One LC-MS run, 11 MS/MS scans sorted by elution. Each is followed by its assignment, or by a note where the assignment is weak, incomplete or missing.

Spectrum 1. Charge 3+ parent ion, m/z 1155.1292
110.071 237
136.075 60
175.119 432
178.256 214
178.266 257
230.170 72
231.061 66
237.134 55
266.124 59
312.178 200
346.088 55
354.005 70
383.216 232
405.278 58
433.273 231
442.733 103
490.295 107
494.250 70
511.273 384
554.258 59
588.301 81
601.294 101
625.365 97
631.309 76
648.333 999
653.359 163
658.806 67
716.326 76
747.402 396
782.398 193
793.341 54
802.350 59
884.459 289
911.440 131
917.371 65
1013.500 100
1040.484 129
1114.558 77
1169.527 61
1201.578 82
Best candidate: (+304.21)-QGYEEEEDDDDDDGDDDSTEHVHQAHR at M+1, probability 99%
Observed mass: 3462.366 Da (M+1 peak) | Order not shown by the fragments: G14-D15
Matched peaks:
110.071 237 imm(H)
136.075 60 imm(Y)
175.119 432 y1+
178.256 214 ?
178.266 257 ?
230.170 72 ?
231.061 66 int. DD
237.134 55 int. HV
266.124 59 int. HQ
312.178 200 y2+
346.088 55 int. DDD
354.005 70 ?
383.216 232 y3+
405.278 58 a1+
433.273 231 b1+
442.733 103 y7++
490.295 107 b2+
494.250 70 y4-NH3+
511.273 384 y4+
554.258 59 ?
588.301 81 ?
601.294 101 y10++
625.365 97 a3+
631.309 76 y5-NH3+
648.333 999 y5+
653.359 163 b3+
658.806 67 y11++
716.326 76 y12++
747.402 396 y6+
782.398 193 b4+
793.341 54 y14-H2O++
802.350 59 y14++
884.459 289 y7+
911.440 131 b5+
917.371 65 y16++
1013.500 100 y8+
1040.484 129 b6+
1114.558 77 y9+
1169.527 61 b7+
1201.578 82 y10+

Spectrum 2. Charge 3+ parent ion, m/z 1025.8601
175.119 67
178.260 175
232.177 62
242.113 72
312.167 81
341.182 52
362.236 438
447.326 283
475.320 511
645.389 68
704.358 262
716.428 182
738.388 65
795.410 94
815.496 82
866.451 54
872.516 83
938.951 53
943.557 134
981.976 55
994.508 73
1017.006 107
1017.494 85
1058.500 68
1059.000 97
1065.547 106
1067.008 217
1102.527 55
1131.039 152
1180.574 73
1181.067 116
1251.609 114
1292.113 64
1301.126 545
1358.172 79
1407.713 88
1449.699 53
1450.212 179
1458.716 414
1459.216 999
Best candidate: (+304.21)-GIP(+15.99)GAVGAP(+15.99)GPAGASGDRGEAGAAGPSGPAGPR, probability 70%
Observed mass: 3074.558 Da
Matched peaks:
175.119 67 y1+
178.260 175 ?
232.177 62 ?
242.113 72 int. P(+15.99)GA
312.167 81 y3-NH3+
341.182 52 int. P(+15.99)GAV
362.236 438 b1+
447.326 283 a2+
475.320 511 b2+
645.389 68 b4+
704.358 262 y16++
716.428 182 b5+
738.388 65 y8+
795.410 94 y9+
815.496 82 b6+
866.451 54 y10+
872.516 83 b7+
938.951 53 ?
943.557 134 b8+
981.976 55 y23++
994.508 73 y12+
1017.006 107 ?
1017.494 85 ?
1058.500 68 y25-NH3++
1059.000 97 y25-NH3++ isotope
1065.547 106 y13+
1067.008 217 y25++
1102.527 55 y26++
1131.039 152 y27++
1180.574 73 y28++
1181.067 116 y28++ isotope
1251.609 114 y15+
1292.113 64 y31-H2O++
1301.126 545 y31++
1358.172 79 ?
1407.713 88 y16+
1449.699 53 ?
1450.212 179 ?
1458.716 414 ?
1459.216 999 ?

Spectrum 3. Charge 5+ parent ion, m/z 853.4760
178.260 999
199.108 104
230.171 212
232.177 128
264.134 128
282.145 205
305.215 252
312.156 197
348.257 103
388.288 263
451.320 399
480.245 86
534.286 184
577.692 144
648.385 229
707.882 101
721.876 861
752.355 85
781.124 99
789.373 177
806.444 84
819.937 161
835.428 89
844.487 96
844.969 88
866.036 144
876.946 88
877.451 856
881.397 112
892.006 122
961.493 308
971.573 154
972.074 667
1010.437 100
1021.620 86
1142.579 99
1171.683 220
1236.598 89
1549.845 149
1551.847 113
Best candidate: (+304.21)-GGDMSEEK(+304.21)PVDPAPTTVPDGENK(+304.21)K(+304.21)DK(+304.21) at M+1, probability 90%
Observed mass: 4262.344 Da (M+1 peak) | Order not shown by the fragments: G1-D3, M4-S5, P9-V10, P12-A13, P14-V17, P18-D19, G20-D25
Matched peaks:
178.260 999 ?
199.108 104 int. PT
230.171 212 ?
232.177 128 ?
264.134 128 ?
282.145 205 ?
305.215 252 whole tag
312.156 197 int. PVD
348.257 103 ?
388.288 263 ?
451.320 399 y1+
480.245 86 int. PVDPA
534.286 184 b3+
577.692 144 y7+++
648.385 229 y9+++
707.882 101 ?
721.876 861 b8++
752.355 85 b5+
781.124 99 y13+++
789.373 177 ?
806.444 84 ?
819.937 161 b10++
835.428 89 ?
844.487 96 ?
844.969 88 ?
866.036 144 y7++
876.946 88 ?
877.451 856 b11++
881.397 112 b6+
892.006 122 ?
961.493 308 b13++
971.573 154 ?
972.074 667 y9++
1010.437 100 b7+
1021.620 86 ?
1142.579 99 ?
1171.683 220 ?
1236.598 89 ?
1549.845 149 ?
1551.847 113 ?

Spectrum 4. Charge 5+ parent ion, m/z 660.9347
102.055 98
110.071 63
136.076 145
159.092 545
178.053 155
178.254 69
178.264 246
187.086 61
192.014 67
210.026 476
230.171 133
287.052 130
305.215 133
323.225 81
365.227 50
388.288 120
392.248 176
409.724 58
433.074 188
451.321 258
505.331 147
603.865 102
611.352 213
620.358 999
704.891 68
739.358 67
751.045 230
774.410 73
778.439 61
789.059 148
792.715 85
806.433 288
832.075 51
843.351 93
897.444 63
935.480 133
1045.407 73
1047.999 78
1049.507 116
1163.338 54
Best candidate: (+304.21)-SLDWENPTEREDDSDK(+304.21)YC(+57.02)K(+304.21) at M+1, probability 99%
Observed mass: 3299.637 Da (M+1 peak) | Order not shown by the fragments: P7-D13, S14-D15
Matched peaks:
102.055 98 imm(E)
110.071 63 ?
136.076 145 imm(Y)
159.092 545 imm(W)
178.053 155 ?
178.254 69 ?
178.264 246 ?
187.086 61 ?
192.014 67 ?
210.026 476 ?
230.171 133 ?
287.052 130 ?
305.215 133 whole tag
323.225 81 ?
365.227 50 ?
388.288 120 ?
392.248 176 b1+
409.724 58 ?
433.074 188 ?
451.321 258 y1+
505.331 147 b2+
603.865 102 y4++
611.352 213 y2+
620.358 999 b3+
704.891 68 y6++
739.358 67 ?
751.045 230 y13+++
774.410 73 y3+
778.439 61 a4+
789.059 148 y14+++
792.715 85 ?
806.433 288 b4+
832.075 51 y15+++
843.351 93 ?
897.444 63 ?
935.480 133 b5+
1045.407 73 ?
1047.999 78 ?
1049.507 116 ?
1163.338 54 ?

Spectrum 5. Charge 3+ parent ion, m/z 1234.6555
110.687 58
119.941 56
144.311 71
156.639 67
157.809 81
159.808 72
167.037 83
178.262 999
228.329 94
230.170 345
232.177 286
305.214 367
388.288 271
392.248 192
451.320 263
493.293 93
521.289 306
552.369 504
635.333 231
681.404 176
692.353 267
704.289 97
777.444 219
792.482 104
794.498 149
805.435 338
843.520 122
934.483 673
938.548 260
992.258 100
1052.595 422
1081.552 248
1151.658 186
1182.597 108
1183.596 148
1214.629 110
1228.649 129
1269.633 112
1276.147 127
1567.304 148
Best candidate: (+304.21)-SENGLEFTSSGSANTETTK(+304.21)VNGSLETK(+304.21) at M+1, probability 95%; or (+304.21)-SENGLEFTSSGSAN(+0.98)TETTK(+304.21)VNGSLETK(+304.21), probability 5%
Observed mass: 3700.945 Da (M+1 peak) | Order not shown by the fragments: S10-T18, G22-S23
Matched peaks for the leading candidate:
110.687 58 ?
119.941 56 ?
144.311 71 ?
156.639 67 ?
157.809 81 ?
159.808 72 ?
167.037 83 ?
178.262 999 ?
228.329 94 ?
230.170 345 ?
232.177 286 ?
305.214 367 whole tag
388.288 271 ?
392.248 192 b1+
451.320 263 y1+
493.293 93 a2+
521.289 306 b2+
552.369 504 y2+
635.333 231 b3+
681.404 176 y3+
692.353 267 b4+
704.289 97 ?
777.444 219 a5+
792.482 104 y9++
794.498 149 y4+
805.435 338 b5+
843.520 122 ?
934.483 673 b6+
938.548 260 y6+
992.258 100 ?
1052.595 422 y7+
1081.552 248 b7+
1151.658 186 y8+
1182.597 108 b8+
1183.596 148 b8+ isotope
1214.629 110 ?
1228.649 129 p-NH3+++
1269.633 112 b9+
1276.147 127 ?
1567.304 148 ?

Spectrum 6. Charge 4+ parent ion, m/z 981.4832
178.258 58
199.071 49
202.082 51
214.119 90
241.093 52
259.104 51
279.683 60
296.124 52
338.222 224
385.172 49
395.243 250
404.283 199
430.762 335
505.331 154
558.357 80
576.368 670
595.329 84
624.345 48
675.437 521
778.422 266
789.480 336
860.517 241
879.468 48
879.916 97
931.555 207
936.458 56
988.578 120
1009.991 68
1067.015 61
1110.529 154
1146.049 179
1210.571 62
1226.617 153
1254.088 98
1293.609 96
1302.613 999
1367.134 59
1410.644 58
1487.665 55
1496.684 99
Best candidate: (+304.21)-VTAVNAAGNSEPSEASNFISC(+57.02)REPSYTPGPPSAPR at M+1, probability 98%
Observed mass: 3921.904 Da (M+1 peak) | Order not shown by the fragments: S20-E23, P24-Y26, P28-G29, P30-R35
Matched peaks:
178.258 58 ?
199.071 49 ?
202.082 51 int. NS
214.119 90 int. VN
241.093 52 int. GNS-H2O
259.104 51 int. GNS
279.683 60 ?
296.124 52 ?
338.222 224 ?
385.172 49 int. PSEA
395.243 250 ?
404.283 199 b1+
430.762 335 ?
505.331 154 b2+
558.357 80 b3-H2O+
576.368 670 b3+
595.329 84 ?
624.345 48 y6+
675.437 521 b4+
778.422 266 y8+
789.480 336 b5+
860.517 241 b6+
879.468 48 y9+
879.916 97 y16++
931.555 207 b7+
936.458 56 y17++
988.578 120 b8+
1009.991 68 y18++
1067.015 61 y19++
1110.529 154 y20++
1146.049 179 y21++
1210.571 62 y22++
1226.617 153 y12+
1254.088 98 y23++
1293.609 96 y24-H2O++
1302.613 999 y24++
1367.134 59 y25++
1410.644 58 y26++
1487.665 55 y28-NH3++
1496.684 99 ?

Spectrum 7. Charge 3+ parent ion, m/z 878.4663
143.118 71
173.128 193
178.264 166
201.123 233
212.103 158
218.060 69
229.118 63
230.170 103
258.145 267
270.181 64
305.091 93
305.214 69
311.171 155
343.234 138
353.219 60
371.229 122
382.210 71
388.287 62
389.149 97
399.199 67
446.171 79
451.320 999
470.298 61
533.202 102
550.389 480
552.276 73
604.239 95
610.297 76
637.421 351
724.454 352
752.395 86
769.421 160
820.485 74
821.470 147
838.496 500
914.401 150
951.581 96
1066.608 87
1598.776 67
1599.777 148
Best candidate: TVGIVGNQPNVASGC(+57.02)LDINSSVK(+304.21), probability 99%
Precursor error: -1.7 ppm | Observed mass: 2632.377 Da | Order not shown by the fragments: T1-V2, G6-Q8, P9-L16
Matched peaks:
143.118 71 ?
173.128 193 a2+
178.264 166 ?
201.123 233 b2+
212.103 158 int. PN
218.060 69 int. GC(+57.02)
229.118 63 int. LD
230.170 103 ?
258.145 267 b3+
270.181 64 int. VGI
305.091 93 int. SGC(+57.02)
305.214 69 whole tag
311.171 155 int. PNV
343.234 138 a4+
353.219 60 b4-H2O+
371.229 122 b4+
382.210 71 int. PNVA
388.287 62 ?
389.149 97 int. C(+57.02)LD
399.199 67 int. VGNQ
446.171 79 int. GC(+57.02)LD
451.320 999 y1+
470.298 61 b5+
533.202 102 ?
550.389 480 y2+
552.276 73 ?
604.239 95 ?
610.297 76 ?
637.421 351 y3+
724.454 352 y4+
752.395 86 b8-NH3+
769.421 160 b8+
820.485 74 y5-H2O+
821.470 147 y5-NH3+
838.496 500 y5+
914.401 150 ?
951.581 96 y6+
1066.608 87 y7+
1598.776 67 ?
1599.777 148 ?

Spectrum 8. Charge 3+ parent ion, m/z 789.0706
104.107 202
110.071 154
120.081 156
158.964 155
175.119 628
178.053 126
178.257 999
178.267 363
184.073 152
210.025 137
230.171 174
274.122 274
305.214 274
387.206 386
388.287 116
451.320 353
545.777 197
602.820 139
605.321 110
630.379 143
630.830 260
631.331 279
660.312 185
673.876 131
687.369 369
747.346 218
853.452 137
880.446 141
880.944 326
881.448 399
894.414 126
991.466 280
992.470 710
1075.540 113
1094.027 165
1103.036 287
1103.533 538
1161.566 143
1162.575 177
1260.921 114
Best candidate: (+304.21)-QGDREAELGLPFSPLC(+57.02)DR at M+1, probability 99%
Observed mass: 2364.190 Da (M+1 peak) | Order not shown by the fragments: Q1-D3, R4-E7, P14-D17
Matched peaks:
104.107 202 ?
110.071 154 ?
120.081 156 imm(F)
158.964 155 ?
175.119 628 y1+
178.053 126 ?
178.257 999 ?
178.267 363 ?
184.073 152 ?
210.025 137 ?
230.171 174 ?
274.122 274 ?
305.214 274 whole tag
387.206 386 ?
388.287 116 ?
451.320 353 ?
545.777 197 b7++
602.820 139 ?
605.321 110 b3+
630.379 143 ?
630.830 260 b9++
631.331 279 b9++ isotope
660.312 185 y5+
673.876 131 ?
687.369 369 b10++
747.346 218 y6+
853.452 137 ?
880.446 141 y15++
880.944 326 y15++ isotope
881.448 399 y15++ 2nd isotope
894.414 126 y7+
991.466 280 y8+
992.470 710 y8+ isotope
1075.540 113 ?
1094.027 165 ?
1103.036 287 ?
1103.533 538 ?
1161.566 143 y10+
1162.575 177 y10+ isotope
1260.921 114 ?

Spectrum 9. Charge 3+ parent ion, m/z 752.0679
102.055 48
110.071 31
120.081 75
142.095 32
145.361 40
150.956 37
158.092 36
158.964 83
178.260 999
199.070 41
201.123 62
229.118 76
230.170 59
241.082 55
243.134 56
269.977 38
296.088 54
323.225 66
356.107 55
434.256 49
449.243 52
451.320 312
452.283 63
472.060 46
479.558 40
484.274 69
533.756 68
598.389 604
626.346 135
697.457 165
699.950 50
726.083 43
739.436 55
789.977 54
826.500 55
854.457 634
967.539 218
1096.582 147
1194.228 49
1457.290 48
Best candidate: (+304.21)-FSSLDLEEDSEVFK(+304.21) at M+1, probability 99%
Observed mass: 2253.182 Da (M+1 peak) | Order not shown by the fragments: E8-S10
Matched peaks:
102.055 48 imm(E)
110.071 31 ?
120.081 75 imm(F)
142.095 32 ?
145.361 40 ?
150.956 37 ?
158.092 36 ?
158.964 83 ?
178.260 999 ?
199.070 41 ?
201.123 62 int. SL
229.118 76 int. LD
230.170 59 ?
241.082 55 ?
243.134 56 int. LE
269.977 38 ?
296.088 54 ?
323.225 66 ?
356.107 55 ?
434.256 49 ?
449.243 52 ?
451.320 312 y1+
452.283 63 b1+
472.060 46 ?
479.558 40 ?
484.274 69 ?
533.756 68 ?
598.389 604 y2+
626.346 135 b3+
697.457 165 y3+
699.950 50 ?
726.083 43 ?
739.436 55 b4+
789.977 54 ?
826.500 55 y4+
854.457 634 b5+
967.539 218 b6+
1096.582 147 b7+
1194.228 49 ?
1457.290 48 ?

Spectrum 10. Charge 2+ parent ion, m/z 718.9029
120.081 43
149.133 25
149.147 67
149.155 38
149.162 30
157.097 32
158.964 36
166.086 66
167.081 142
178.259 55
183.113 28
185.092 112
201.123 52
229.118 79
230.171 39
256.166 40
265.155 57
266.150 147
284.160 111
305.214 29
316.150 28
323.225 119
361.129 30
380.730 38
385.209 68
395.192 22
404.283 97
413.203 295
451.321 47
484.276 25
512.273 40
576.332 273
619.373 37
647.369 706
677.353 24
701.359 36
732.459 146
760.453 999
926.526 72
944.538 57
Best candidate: (+304.21)-VGDAIPSVEVF, probability 99%
Precursor error: +2.0 ppm | Observed mass: 1435.791 Da | Order not shown by the fragments: G2-D3, P6-S7, V8-E9
Matched peaks:
120.081 43 imm(F)
149.133 25 ?
149.147 67 ?
149.155 38 ?
149.162 30 ?
157.097 32 int. PS-CO
158.964 36 ?
166.086 66 y1+
167.081 142 int. PS-H2O
178.259 55 ?
183.113 28 ?
185.092 112 int. PS
201.123 52 int. VE-CO
229.118 79 int. VE
230.171 39 ?
256.166 40 ?
265.155 57 y2+
266.150 147 int. PSV-H2O
284.160 111 int. PSV
305.214 29 whole tag
316.150 28 int. SVE
323.225 119 ?
361.129 30 ?
380.730 38 ?
385.209 68 ?
395.192 22 ?
404.283 97 b1+
413.203 295 int. PSVE
451.321 47 ?
484.276 25 ?
512.273 40 int. PSVEV
576.332 273 b3+
619.373 37 a4+
647.369 706 b4+
677.353 24 y6+
701.359 36 ?
732.459 146 a5+
760.453 999 b5+
926.526 72 b7-H2O+
944.538 57 b7+

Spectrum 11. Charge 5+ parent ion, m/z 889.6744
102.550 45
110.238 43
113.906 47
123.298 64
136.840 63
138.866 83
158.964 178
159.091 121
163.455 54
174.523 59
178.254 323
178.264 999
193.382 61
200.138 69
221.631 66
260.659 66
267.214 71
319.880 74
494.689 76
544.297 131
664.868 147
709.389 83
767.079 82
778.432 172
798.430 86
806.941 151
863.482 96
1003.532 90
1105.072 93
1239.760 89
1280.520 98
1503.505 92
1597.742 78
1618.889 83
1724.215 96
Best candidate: (+304.21)-FQEHLQLQNLGINPANIGFSTLTMESDK(+304.21)FIC(+57.02)IR at M+1, probability 25%; or (+304.21)-FQEHLQLQNLGINPAN(+0.98)IGFSTLTMESDK(+304.21)FIC(+57.02)IR, probability 20%; or (+304.21)-FQEHLQLQNLGIN(+0.98)PANIGFSTLTMESDK(+304.21)FIC(+57.02)IR, probability 15%
Observed mass: 4443.336 Da (M+1 peak)
Matched peaks for the leading candidate:
102.550 45 ?
110.238 43 ?
113.906 47 ?
123.298 64 ?
136.840 63 ?
138.866 83 ?
158.964 178 ?
159.091 121 ?
163.455 54 ?
174.523 59 ?
178.254 323 ?
178.264 999 ?
193.382 61 ?
200.138 69 ?
221.631 66 ?
260.659 66 ?
267.214 71 ?
319.880 74 ?
494.689 76 ?
544.297 131 b6++
664.868 147 b8++
709.389 83 b3+
767.079 82 ?
778.432 172 b10++
798.430 86 b11-NH3++
806.941 151 b11++
863.482 96 b12++
1003.532 90 ?
1105.072 93 y16++
1239.760 89 ?
1280.520 98 ?
1503.505 92 ?
1597.742 78 ?
1618.889 83 ?
1724.215 96 ?

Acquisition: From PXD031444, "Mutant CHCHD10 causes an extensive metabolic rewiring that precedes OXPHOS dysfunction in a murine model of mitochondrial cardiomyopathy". Material from Mus musculus was analysed. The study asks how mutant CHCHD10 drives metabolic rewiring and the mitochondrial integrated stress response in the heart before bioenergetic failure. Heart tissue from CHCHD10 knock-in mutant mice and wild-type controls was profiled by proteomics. Recorded for this sample: material: heart. The enzyme used for digestion was trypsin. Tandem mass spectra were obtained on Orbitrap Fusion Lumos by means of HCD fragmentation.